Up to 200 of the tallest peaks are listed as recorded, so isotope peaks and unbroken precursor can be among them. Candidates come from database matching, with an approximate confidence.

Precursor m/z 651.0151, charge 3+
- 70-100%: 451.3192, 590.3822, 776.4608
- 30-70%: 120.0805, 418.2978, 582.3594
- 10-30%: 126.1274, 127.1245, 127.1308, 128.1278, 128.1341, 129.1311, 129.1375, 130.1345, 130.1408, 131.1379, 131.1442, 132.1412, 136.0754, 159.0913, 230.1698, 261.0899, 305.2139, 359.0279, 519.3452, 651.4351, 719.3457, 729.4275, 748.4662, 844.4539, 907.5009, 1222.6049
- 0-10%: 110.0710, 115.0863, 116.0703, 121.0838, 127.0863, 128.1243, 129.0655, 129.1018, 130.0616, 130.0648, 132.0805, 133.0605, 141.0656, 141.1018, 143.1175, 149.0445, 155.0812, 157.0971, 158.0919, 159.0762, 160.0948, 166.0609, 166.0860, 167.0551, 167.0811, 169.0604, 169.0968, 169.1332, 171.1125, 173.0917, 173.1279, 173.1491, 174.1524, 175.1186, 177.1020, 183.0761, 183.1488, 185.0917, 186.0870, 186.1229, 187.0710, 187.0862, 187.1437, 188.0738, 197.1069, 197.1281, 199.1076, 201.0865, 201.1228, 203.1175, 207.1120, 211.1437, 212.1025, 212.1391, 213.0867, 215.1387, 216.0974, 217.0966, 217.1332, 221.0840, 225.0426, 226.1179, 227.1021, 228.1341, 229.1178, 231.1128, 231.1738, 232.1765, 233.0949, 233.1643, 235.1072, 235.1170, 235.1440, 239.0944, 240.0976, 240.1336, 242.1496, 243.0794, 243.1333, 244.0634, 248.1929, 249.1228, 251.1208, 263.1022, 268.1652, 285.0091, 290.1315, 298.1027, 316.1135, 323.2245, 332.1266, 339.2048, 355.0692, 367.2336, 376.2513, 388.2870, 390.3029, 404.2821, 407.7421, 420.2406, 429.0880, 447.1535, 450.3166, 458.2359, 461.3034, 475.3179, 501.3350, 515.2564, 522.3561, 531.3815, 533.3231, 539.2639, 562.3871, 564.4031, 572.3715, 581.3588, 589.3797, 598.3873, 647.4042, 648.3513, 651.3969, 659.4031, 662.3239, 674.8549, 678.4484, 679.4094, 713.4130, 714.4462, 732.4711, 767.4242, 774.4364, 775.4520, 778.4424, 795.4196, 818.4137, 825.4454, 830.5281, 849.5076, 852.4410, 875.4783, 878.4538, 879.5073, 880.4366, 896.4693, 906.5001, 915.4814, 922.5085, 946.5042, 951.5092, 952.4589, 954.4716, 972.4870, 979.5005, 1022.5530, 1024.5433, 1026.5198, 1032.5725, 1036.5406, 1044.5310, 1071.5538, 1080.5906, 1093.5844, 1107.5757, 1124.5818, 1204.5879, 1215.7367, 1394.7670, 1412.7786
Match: [+304.2071]-LTAWMEADFMK[+304.2071] [0.99]
PTMs: a TMTpro tag on the N-terminus and a TMTpro tag on K11; Molecular formula: C77[13C]14H141N15[15N]4O23S2; Intensity explained: 70%; Cleavages seen: 10 of 10; Organism: Mus musculus; Precursor neutral mass: 1950.023 Da
Marked peaks:
| m/z | ion |
|---|---|
| 120.0805 | immonium F |
| 121.0838 | immonium F+i |
| 126.1274 | reporter ion |
| 127.1245 | reporter ion |
| 127.1308 | reporter ion |
| 128.1243 | reporter ion |
| 128.1278 | reporter ion |
| 128.1341 | reporter ion |
| 129.1311 | reporter ion |
| 129.1375 | reporter ion |
| 130.1345 | reporter ion |
| 130.1408 | reporter ion |
| 131.1379 | reporter ion |
| 131.1442 | reporter ion |
| 132.1412 | reporter ion |
| 155.0812 | internal TA-18 |
| 159.0762 | internal AD-28 |
| 159.0913 | immonium W |
| 160.0948 | immonium W+i |
| 173.0917 | internal TA |
| 183.0761 | internal EA-18 |
| 187.0710 | internal AD |
| 201.0865 | internal EA |
| 233.0949 | internal ME-28 |
| 235.1072 | internal DF-28 |
| 243.0794 | internal ME-18 |
| 261.0899 | internal ME |
| 263.1022 | internal DF |
| 298.1027 | internal EAD-18 |
| 305.2139 | tag ion |
| 316.1135 | internal EAD |
| 332.1266 | internal MEA |
| 390.3029 | a1 |
| 418.2978 | b1 |
| 447.1535 | internal MEAD |
| 451.3192 | y1 |
| 501.3350 | b2-18 |
| 519.3452 | b2 |
| 562.3871 | a3 |
| 572.3715 | b3-18 |
| 582.3594 | y2 |
| 590.3822 | b3 |
| 729.4275 | y3 |
| 748.4662 | a4 |
| 776.4608 | b4 |
| 844.4539 | y4 |
| 879.5073 | a5 |
| 907.5009 | b5 |
| 1026.5198 | y6-18 |
| 1036.5406 | b6 |
| 1044.5310 | y6 |
| 1107.5757 | b7 |
| 1204.5879 | b8-18 |
| 1222.6049 | b8 |

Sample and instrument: The origin of the sample is Mus musculus. The sample: material: chondrocytes; extract: total protein (unenriched); fraction: 03. The proteins had been digested by trypsin. Measurements were performed with Orbitrap Fusion Lumos as the instrument.